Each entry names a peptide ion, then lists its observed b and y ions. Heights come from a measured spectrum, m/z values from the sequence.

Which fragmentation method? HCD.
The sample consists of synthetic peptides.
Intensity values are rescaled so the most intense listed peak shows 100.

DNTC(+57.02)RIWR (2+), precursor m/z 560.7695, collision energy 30
<pre>
175.119 = 19 (y1)
230.077 = 6 (b2)
331.125 = 3 (b3)
361.198 = 8 (y2)
395.711 = 3 (y5^2)
446.235 = 3 (y6^2)
474.282 = 5 (y3)
503.256 = 100 (y7^2)
647.257 = 4 (b5)
760.341 = 5 (b6)
946.420 = 10 (b7)
</pre>

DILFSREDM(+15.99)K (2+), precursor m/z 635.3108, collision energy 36
<pre>
147.113 = 14 (y1)
229.118 = 100 (b2)
294.148 = 39 (y2)
342.202 = 20 (b3)
409.175 = 2 (y3)
464.713 = 9 (y7^2)
521.255 = 16 (y8^2)
577.797 = 3 (y9^2)
694.319 = 5 (y5)
732.404 = 4 (b6)
781.351 = 32 (y6)
861.446 = 16 (b7)
928.419 = 56 (y7)
976.473 = 71 (b8)
1041.503 = 40 (y8)
1123.509 = 3 (b9)
</pre>

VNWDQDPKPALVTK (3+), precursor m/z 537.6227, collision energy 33
<pre>
147.113 = 20 (y1)
214.119 = 43 (b2)
248.160 = 54 (y2)
314.705 = 5 (y6^2)
347.229 = 13 (y3)
378.753 = 3 (y7^2)
400.198 = 2 (b3)
427.279 = 55 (y8^2)
460.313 = 6 (y4)
484.792 = 3 (y9^2)
515.225 = 2 (b4)
531.350 = 3 (y5)
548.822 = 22 (y10^2)
628.403 = 100 (y6)
682.354 = 2 (b12^2)
699.375 = 75 (y12^2)
756.396 = 44 (y13^2)
758.310 = 3 (b6)
853.551 = 72 (y8)
968.578 = 7 (y9)
1096.636 = 3 (y10)
1211.663 = 7 (y11)
1264.632 = 3 (b11)
</pre>

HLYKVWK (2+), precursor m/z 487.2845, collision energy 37
<pre>
147.113 = 37 (y1)
251.150 = 100 (b2)
321.192 = 5 (b5^2)
333.192 = 55 (y2)
414.214 = 19 (b3)
432.261 = 20 (y3)
542.309 = 10 (b4)
560.355 = 7 (y4)
641.377 = 11 (b5)
723.419 = 19 (y5)
827.456 = 2 (b6)
836.503 = 11 (y6)
</pre>

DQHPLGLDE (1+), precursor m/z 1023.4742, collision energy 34
<pre>
148.060 = 1 (y1)
244.093 = 3 (b2)
263.087 = 22 (y2)
376.171 = 3 (y3)
381.152 = 100 (b3)
433.193 = 9 (y4)
478.204 = 10 (b4)
546.277 = 10 (y5)
591.289 = 15 (b5)
643.330 = 99 (y6)
648.310 = 16 (b6)
761.394 = 12 (b7)
780.389 = 12 (y7)
876.421 = 7 (b8)
908.447 = 2 (y8)
</pre>

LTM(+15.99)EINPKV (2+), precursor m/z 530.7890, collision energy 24
<pre>
118.086 = 2 (y1)
215.139 = 51 (b2)
246.181 = 6 (y2)
343.234 = 43 (y3)
362.174 = 8 (b3)
423.723 = 59 (y7^2)
457.277 = 32 (y4)
472.250 = 13 (b8^2)
474.247 = 91 (y8^2)
491.217 = 23 (b4)
570.361 = 20 (y5)
604.301 = 20 (b5)
699.404 = 43 (y6)
718.344 = 26 (b6)
815.397 = 3 (b7)
846.439 = 100 (y7)
943.492 = 1 (b8)
947.487 = 27 (y8)
</pre>

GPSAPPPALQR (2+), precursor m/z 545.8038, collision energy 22
<pre>
155.081 = 3 (b2)
242.114 = 5 (b3)
313.151 = 33 (b4)
341.206 = 1 (y6^2)
389.732 = 73 (y7^2)
410.203 = 5 (b5)
425.251 = 5 (y8^2)
584.352 = 2 (y5)
681.404 = 13 (y6)
778.457 = 100 (y7)
849.494 = 4 (y8)
936.526 = 7 (y9)
</pre>

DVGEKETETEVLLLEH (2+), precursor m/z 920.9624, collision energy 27
<pre>
156.077 = 100 (y1)
215.103 = 9 (b2)
272.124 = 9 (b3)
285.119 = 43 (y2)
398.203 = 40 (y3)
401.167 = 17 (b4)
511.287 = 20 (y4)
529.262 = 4 (b5)
559.746 = 6 (b10^2)
609.280 = 26 (b11^2)
624.372 = 20 (y5)
658.304 = 18 (b6)
665.822 = 27 (b12^2)
720.883 = 27 (y12^2)
722.364 = 13 (b13^2)
723.440 = 7 (y6)
813.915 = 32 (y14^2)
852.483 = 5 (y7)
863.449 = 40 (y15^2)
888.395 = 11 (b8)
953.530 = 11 (y8)
989.442 = 4 (b9)
1082.573 = 10 (y9)
1118.485 = 11 (b10)
1183.620 = 18 (y10)
1217.553 = 13 (b11)
1312.663 = 20 (y11)
1330.637 = 13 (b12)
</pre>

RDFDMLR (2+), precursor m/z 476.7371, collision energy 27
<pre>
175.119 = 53 (y1)
272.135 = 14 (b2)
288.203 = 3 (y2)
419.243 = 94 (y3)
534.231 = 100 (b4)
665.271 = 35 (b5)
681.339 = 18 (y5)
778.355 = 37 (b6)
796.366 = 20 (y6)
</pre>

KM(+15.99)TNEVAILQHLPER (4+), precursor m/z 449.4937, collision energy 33
<pre>
175.119 = 29 (y1)
276.138 = 7 (b2)
304.162 = 3 (y2)
310.639 = 8 (b5^2)
326.182 = 40 (y5^2)
360.173 = 2 (b6^2)
377.185 = 4 (b3)
390.212 = 11 (y6^2)
401.214 = 96 (y3)
446.754 = 57 (y7^2)
491.228 = 22 (b4)
503.296 = 30 (y8^2)
507.279 = 2 (y13^3)
514.298 = 60 (y4)
538.814 = 78 (y9^2)
588.348 = 6 (y10^2)
620.271 = 100 (b5)
651.357 = 98 (y5)
719.339 = 9 (b6)
779.416 = 45 (y6)
790.376 = 6 (b7)
892.500 = 34 (y7)
903.460 = 1 (b8)
1005.584 = 2 (y8)
</pre>

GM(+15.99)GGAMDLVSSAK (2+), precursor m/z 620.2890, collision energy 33
<pre>
147.113 = 12 (y1)
205.064 = 42 (b2)
218.150 = 10 (y2)
262.086 = 11 (b3)
305.182 = 18 (y3)
319.107 = 5 (b4)
390.144 = 5 (b5)
392.214 = 60 (y4)
425.721 = 3 (y8^2)
491.282 = 27 (y5)
521.185 = 1 (b6)
591.778 = 4 (y12^2)
604.366 = 27 (y6)
719.393 = 47 (y7)
850.434 = 43 (y8)
921.471 = 14 (y9)
978.492 = 19 (y10)
1035.514 = 100 (y11)
</pre>